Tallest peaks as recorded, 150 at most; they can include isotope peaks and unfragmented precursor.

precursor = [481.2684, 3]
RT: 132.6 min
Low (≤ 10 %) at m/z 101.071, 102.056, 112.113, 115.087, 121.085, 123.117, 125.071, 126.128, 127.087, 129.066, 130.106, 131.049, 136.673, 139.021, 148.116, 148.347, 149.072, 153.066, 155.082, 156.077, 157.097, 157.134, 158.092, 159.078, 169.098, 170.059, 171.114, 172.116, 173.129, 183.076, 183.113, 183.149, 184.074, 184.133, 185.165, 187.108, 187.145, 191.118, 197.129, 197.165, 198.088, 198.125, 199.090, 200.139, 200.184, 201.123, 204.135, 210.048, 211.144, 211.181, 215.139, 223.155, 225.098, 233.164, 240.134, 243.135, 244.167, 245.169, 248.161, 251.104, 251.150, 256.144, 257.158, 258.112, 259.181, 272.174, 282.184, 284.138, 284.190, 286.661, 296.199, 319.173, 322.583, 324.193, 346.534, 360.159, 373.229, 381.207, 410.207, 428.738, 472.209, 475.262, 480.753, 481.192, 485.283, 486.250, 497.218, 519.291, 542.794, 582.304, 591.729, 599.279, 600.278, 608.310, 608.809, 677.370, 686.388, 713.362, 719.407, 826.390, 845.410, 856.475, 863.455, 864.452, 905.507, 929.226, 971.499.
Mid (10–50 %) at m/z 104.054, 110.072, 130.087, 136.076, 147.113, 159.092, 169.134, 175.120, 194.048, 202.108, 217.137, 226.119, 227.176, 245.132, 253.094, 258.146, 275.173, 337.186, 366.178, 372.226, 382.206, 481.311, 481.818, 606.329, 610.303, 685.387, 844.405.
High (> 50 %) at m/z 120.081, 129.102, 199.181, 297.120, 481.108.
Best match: LLMLDHLSFPQK
Estimated probability: 99%
Elemental formula: C67H108N16O17S; Intensity explained: 38%; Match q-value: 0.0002
Assigned peaks: 199.181 = a2 | 120.081 = F immonium | 129.102 = y1-H2O | 147.113 = y1 | 372.226 = y3 | 110.072 = H immonium | 130.087 = y1-NH3 | 227.176 = b2 | 366.178 = LDH internal | 258.146 = y2-NH3 | 104.054 = M immonium | 606.329 = y5 | 275.173 = y2 | 608.310 = y10++ | 497.218 = MLDH internal | 428.738 = y7++ | 519.291 = y4 | 719.407 = y6 | 475.262 = parent-H2O+++ | 542.794 = y9++ | 101.071 = Q immonium | 856.475 = y7 | 608.809 = y10++ M+1 | 971.499 = y8 | 486.250 = y8++ | 121.085 = F immonium M+1 | 373.229 = y3 M+1 | 200.184 = a2 M+1 | 130.106 = y1-H2O M+1 | 148.116 = y1 M+1 | 360.159 = MLD internal | 905.507 = b8-H2O

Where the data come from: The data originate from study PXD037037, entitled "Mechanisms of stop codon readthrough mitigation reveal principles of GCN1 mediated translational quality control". The study's record names Caenorhabditis elegans and Homo sapiens. Cleavage enzyme: trypsin. Peptides were fragmented with HCD and the spectra were recorded on Q Exactive HF.